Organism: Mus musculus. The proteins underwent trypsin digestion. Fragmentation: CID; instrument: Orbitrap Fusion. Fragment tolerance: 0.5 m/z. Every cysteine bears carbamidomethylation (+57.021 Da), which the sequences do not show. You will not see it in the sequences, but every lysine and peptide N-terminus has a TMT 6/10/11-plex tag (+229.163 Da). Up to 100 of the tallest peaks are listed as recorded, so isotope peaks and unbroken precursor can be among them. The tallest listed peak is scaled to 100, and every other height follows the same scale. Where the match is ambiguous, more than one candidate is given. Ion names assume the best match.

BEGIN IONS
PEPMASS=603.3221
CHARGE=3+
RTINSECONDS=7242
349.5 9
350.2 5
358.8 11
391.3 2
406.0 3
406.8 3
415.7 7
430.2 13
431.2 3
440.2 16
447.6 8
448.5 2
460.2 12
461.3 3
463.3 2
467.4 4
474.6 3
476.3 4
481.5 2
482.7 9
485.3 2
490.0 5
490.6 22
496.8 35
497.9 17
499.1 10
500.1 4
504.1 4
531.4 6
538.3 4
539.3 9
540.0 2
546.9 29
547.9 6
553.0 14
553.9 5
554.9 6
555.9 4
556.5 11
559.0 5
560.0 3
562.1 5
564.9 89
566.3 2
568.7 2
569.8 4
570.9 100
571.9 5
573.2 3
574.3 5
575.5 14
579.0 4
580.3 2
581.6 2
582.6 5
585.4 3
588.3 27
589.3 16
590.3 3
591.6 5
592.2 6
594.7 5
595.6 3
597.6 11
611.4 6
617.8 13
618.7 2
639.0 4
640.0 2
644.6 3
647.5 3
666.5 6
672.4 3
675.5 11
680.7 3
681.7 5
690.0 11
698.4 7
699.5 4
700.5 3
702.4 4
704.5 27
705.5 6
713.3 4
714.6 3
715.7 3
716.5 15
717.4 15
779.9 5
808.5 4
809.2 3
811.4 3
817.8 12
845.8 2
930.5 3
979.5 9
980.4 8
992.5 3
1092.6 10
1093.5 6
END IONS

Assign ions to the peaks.
mz,ion
430.2,y4
531.4,y5 +T
588.3,y6 +G
716.5,y7 +Q
358.8,y7^2+
979.5,b7
1092.6,b8 +L
546.9,b8^2+
690.0,b11^2+ +QGT
817.8,b14^2+ +PAS
570.9,precursor-H3PO4^3+
597.6,precursor-H2O^3+
431.2,y4 13C
1093.5,b8 13C

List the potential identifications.
LLSTS[Phospho]PALQGTPASR - 0.85 or LLS[Phospho]TSPALQGTPASR - 0.05
The doubt is over which residue is modified.

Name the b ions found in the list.
b7, b8, b11 and b14.

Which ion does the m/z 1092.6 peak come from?
Ion: b8. m/z: 1092.6. Corresponds to the first 8 residues (LLSTSPAL), charge 1+.